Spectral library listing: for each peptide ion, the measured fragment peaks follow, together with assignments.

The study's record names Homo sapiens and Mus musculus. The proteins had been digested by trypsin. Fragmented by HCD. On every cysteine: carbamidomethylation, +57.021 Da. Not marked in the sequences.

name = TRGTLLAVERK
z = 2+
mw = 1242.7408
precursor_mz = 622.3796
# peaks
101.071 21,
110.072 55,
115.087 22,
122.921 12,
129.102 117 y1-H2O,
130.087 15 y1-NH3,
130.457 13,
147.113 23 y1,
157.109 13,
175.120 85,
185.165 22,
199.108 24,
204.515 12,
213.160 25,
226.118 15,
232.141 77,
234.123 14,
235.080 12,
241.130 73 b2-NH3,
251.151 55,
258.157 25 b2,
286.187 23 y2-NH3,
301.186 83,
303.215 55 y2,
322.187 139,
372.226 55,
397.217 15,
397.355 12,
489.431 16,
508.248 19,
535.839 20,
536.314 83,
549.326 75 b10 2+,
558.331 1000,
600.366 102,
602.366 19 y5,
610.296 15,
613.373 73 precursor-H2O 2+,
613.865 174 precursor-NH3 2+,
678.355 15,
685.438 19 a7,
713.429 66 b7,
715.448 29 y6,
784.515 20,
805.366 15,
812.502 47 b8,
858.502 55,
941.542 58 b9,
986.599 73 y9
$$$$
Match confidence: 99%

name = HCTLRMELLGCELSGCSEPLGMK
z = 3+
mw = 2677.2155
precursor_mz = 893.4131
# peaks
110.064 44,
110.072 1000 imm. H,
120.081 286,
129.102 312 y1-H2O,
130.086 99 y1-NH3,
133.044 43 imm. C(cam),
136.076 290,
147.113 249 y1,
155.093 111,
159.091 163,
177.102 42,
183.148 54,
193.108 58,
233.164 134,
235.144 118,
254.150 49,
261.160 57,
263.139 122,
268.165 52 PLG internal,
269.106 53,
274.188 51,
275.209 45,
281.071 49,
298.096 169 b2,
298.152 39,
334.176 127,
335.175 194 y3,
347.100 53 GCE internal,
464.710 167 b7 2+,
480.224 57,
507.253 100,
521.255 194 b8 2+,
545.313 441 y5,
577.793 123 b9 2+,
606.303 47 b10 2+,
672.321 94,
686.328 134 b11 2+,
705.337 96,
750.841 255 b12 2+,
757.359 54,
761.384 54 y7,
780.351 188,
807.383 124 b13 2+,
851.412 43,
858.405 127,
921.418 41 y8,
925.409 55,
928.413 40 b7,
978.441 229 y9,
979.417 51,
1041.491 116 b8,
1059.029 128,
1065.459 304 y10,
1124.551 40,
1154.560 93 b9,
1178.546 112 y11,
1192.552 41,
1211.606 42 b10,
1218.576 55,
1219.586 82,
1271.594 114,
1307.576 46 y12,
1473.637 56,
1500.687 108 b12
$$$$
Match confidence: 99%

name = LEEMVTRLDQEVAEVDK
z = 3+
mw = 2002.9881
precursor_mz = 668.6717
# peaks
102.055 206 imm. E,
110.072 107,
116.071 68,
119.082 75,
120.081 253,
129.103 238 y1-H2O,
130.087 240 y1-NH3,
132.102 100,
136.076 108,
143.118 220 VA-CO internal,
145.061 101,
147.113 422 y1,
171.113 94 VA internal,
177.103 165,
183.149 105,
200.139 92,
201.087 85 AE internal,
201.123 139 VT internal,
211.145 65,
215.139 1000 a2,
223.155 88,
226.119 114,
229.119 122 LD internal,
230.115 70,
233.165 76,
243.134 784 b2,
244.166 230,
247.130 140,
251.150 79,
254.162 173,
259.093 79 EE internal,
261.159 79,
262.140 413 y2,
290.187 212,
318.181 71,
361.208 296 y3,
372.176 218 b3,
490.249 127 y4,
561.290 213 y5,
603.338 108,
660.361 138 y6,
660.845 96,
661.341 97,
701.862 244 y12 2+,
708.867 124,
717.381 174,
717.871 717,
751.396 296 y13 2+,
766.395 96,
789.399 79 y7,
808.937 177,
816.916 315 y14 2+,
822.939 342,
845.414 83,
872.428 102 y15-H2O 2+,
881.438 704 y15 2+,
917.456 107 y8,
945.962 312 y16 2+,
973.474 85,
987.556 65,
1019.566 111,
1102.511 81,
1401.667 119,
1616.754 77
$$$$
Match confidence: 99%

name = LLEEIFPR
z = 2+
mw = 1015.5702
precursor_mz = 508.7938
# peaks
108.582 40,
120.081 99 imm. F,
123.200 42,
175.119 83 y1,
199.181 1000 a2,
212.139 49,
216.047 49,
227.176 257 b2,
243.134 91 LE internal,
255.145 302 y2-NH3,
259.093 100 EE internal,
272.172 320 y2,
314.950 45,
354.165 71 LEE-H2O internal,
370.506 54,
372.177 83 LEE internal,
402.214 88 y3-NH3,
419.243 309 y3,
532.327 322 y4,
661.367 370 y5,
734.425 61,
772.391 79,
790.411 952 y6,
903.482 250
$$$$
Match confidence: 99%